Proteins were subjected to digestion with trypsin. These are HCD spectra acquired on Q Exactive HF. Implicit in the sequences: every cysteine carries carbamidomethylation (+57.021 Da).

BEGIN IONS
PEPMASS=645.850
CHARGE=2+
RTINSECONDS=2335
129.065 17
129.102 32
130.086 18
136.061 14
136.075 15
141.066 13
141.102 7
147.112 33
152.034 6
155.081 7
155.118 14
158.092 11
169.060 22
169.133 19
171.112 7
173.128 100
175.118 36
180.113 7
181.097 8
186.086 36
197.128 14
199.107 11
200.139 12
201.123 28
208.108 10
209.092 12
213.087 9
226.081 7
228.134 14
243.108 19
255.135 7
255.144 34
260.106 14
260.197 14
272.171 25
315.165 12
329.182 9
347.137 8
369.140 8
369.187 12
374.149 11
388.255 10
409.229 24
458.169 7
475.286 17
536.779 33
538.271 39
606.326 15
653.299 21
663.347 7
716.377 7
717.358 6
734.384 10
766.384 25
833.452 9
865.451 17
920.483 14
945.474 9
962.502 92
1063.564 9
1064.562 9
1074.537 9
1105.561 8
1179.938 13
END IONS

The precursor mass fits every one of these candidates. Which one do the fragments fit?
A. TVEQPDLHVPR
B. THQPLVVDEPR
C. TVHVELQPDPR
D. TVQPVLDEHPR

D. Ion matches (b and y): 4 for A, 2 for B, 3 for C and 10 for D.

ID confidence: 90%
Peak annotations: 158.092 y1-NH3 | 169.133 int. PV-CO | 173.128 a2 | 175.118 y1 | 197.128 int. PV | 200.139 int. VQ-CO | 201.123 b2 | 228.134 int. VQ | 255.144 y2-NH3 | 272.171 y2 | 329.182 b3 | 409.229 y3 | 536.779 y9-H2O^2 | 538.271 y4 | 653.299 y5 | 766.384 y6 | 865.451 y7 | 945.474 y8-NH3 | 962.502 y8